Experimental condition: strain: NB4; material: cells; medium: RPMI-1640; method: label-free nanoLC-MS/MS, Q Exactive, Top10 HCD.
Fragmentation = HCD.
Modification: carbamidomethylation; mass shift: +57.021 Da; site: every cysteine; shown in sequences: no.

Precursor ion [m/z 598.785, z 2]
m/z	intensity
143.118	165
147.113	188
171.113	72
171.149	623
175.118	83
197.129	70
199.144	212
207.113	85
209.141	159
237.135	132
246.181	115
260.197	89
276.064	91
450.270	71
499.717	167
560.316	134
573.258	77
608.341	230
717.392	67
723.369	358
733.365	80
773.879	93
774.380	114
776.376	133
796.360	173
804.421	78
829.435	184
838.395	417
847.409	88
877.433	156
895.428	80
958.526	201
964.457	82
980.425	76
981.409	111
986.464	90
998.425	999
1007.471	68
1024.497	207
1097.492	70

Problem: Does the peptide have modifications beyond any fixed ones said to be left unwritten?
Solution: Yes, the peptide is modified: deamidation on N5.

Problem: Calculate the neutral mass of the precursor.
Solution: Using (m/z − 1.00728) × 2, the mass is 1195.555 Da.

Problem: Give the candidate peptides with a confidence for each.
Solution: VVCDN[+0.9840]GTGFVK
Confidence: firm, 99%
Next best: n/a

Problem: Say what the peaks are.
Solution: 147.113 [y1]; 171.149 [a2]; 199.144 [b2]; 246.181 [y2]; 276.064 [CD internal]; 450.270 [y4]; 499.717 [y9++]; 608.341 [y6]; 723.369 [y7]; 838.395 [y8]; 998.425 [y9]; 1097.492 [y10]

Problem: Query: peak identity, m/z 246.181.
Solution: m/z 246.181, ion y2, the last 2 residues (VK), charge 1+.

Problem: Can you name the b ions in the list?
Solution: b2.